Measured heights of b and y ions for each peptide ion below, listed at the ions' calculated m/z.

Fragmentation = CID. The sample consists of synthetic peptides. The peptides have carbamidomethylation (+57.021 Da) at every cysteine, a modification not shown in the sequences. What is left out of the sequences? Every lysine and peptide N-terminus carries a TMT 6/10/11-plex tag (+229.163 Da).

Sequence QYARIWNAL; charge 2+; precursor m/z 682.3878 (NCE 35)
358.229 41 b1
374.719 29 b4²⁺
422.245 3 y7²⁺
431.261 6 b5²⁺
503.261 6 y4
521.292 26 b2
524.300 18 b6²⁺
581.322 100 b7²⁺
592.329 21 b3
616.345 79 y5
748.430 15 b4
772.446 12 y6
843.484 29 y7
861.514 12 b5
1006.547 74 y8
1047.594 12 b6
1161.637 9 b7

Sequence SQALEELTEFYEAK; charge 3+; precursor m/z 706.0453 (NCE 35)
317.202 2 b1
376.276 100 y1
445.261 3 b2
447.313 84 y2
508.269 3 y6²⁺
516.298 3 b3
558.792 25 y7²⁺
576.355 61 y3
629.382 16 b4
679.856 43 y9²⁺
739.419 56 y4
758.425 15 b5
800.919 16 y11²⁺
836.438 25 y12²⁺
886.487 20 y5
887.467 23 b6
900.467 5 y13²⁺
1000.551 18 b7
1015.530 7 y6
1101.599 7 b8
1116.578 2 y7
1230.641 20 b9
1377.710 8 b10

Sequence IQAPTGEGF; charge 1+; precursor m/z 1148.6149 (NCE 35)
343.254 9 b1
471.313 60 b2
542.350 71 b3
607.272 29 y6
639.403 3 b4
678.309 10 y7
740.450 15 b5
797.472 14 b6
806.368 7 y8
926.514 100 b7
983.536 27 b8

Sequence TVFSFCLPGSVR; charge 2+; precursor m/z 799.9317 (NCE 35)
274.187 3 y2
314.692 3 y6²⁺
331.218 40 b1
361.219 2 y3
418.241 4 y4
430.286 51 b2
515.294 67 y5
577.355 47 b3
585.292 3 y10²⁺
628.378 27 y6
634.826 3 y11²⁺
664.387 35 b4
788.408 23 y7
811.455 16 b5
935.477 35 y8
971.486 66 b6
1022.509 78 y9
1084.570 87 b7
1169.577 100 y10
1181.623 1 b8
1238.644 6 b9
1268.646 55 y11
1325.676 10 b10
1424.745 14 b11